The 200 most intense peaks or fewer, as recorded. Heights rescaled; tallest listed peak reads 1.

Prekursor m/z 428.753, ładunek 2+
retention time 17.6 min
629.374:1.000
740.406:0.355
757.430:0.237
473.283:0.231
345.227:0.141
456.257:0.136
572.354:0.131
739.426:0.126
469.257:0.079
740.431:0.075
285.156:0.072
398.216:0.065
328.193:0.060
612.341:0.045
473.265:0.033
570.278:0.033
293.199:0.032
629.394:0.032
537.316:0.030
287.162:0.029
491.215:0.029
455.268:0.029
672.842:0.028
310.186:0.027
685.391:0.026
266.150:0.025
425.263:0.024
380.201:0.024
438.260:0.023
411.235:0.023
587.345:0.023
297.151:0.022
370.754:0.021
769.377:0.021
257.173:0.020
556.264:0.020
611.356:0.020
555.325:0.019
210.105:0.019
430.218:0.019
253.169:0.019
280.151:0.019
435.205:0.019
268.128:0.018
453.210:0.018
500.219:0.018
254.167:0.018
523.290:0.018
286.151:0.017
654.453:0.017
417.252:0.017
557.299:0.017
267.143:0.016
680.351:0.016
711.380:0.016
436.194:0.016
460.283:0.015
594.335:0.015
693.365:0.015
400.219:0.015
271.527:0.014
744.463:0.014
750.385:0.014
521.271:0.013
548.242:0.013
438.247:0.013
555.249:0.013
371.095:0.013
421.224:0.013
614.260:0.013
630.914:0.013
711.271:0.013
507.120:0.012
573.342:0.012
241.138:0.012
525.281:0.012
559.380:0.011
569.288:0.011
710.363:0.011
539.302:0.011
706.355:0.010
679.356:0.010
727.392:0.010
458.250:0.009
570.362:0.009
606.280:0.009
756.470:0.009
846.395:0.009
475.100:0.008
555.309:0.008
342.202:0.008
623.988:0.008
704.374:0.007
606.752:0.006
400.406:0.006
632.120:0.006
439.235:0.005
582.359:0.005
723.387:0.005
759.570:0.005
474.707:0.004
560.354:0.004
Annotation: 345.227 = y3; 473.283 = y4; 572.354 = y5; 629.374 = y6; 757.430 = y7; 285.156 = b3; 328.193 = y3-NH3; 456.257 = y4-NH3; 555.325 = y5-NH3; 612.341 = y6-NH3; 740.406 = y7-NH3; 267.143 = b3-H2O; 268.128 = b3-NH3
Leading candidate: VQGVQGLR
How sure: 99%
Modified residues: none | Molecular formula: C36H65N13O11 | Calculated monoisotopic mass: 855.4926 Da | Share of listed intensity explained: 59% | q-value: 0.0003 | Species: Caulobacter vibrioides | Neutral mass: 855.491 Da | Order not shown by the fragments: G6-R8

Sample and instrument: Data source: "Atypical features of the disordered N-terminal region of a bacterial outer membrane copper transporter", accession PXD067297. Material from Caulobacter vibrioides NA1000 was analysed. enzyme=trypsin. Run on timsTOF Pro.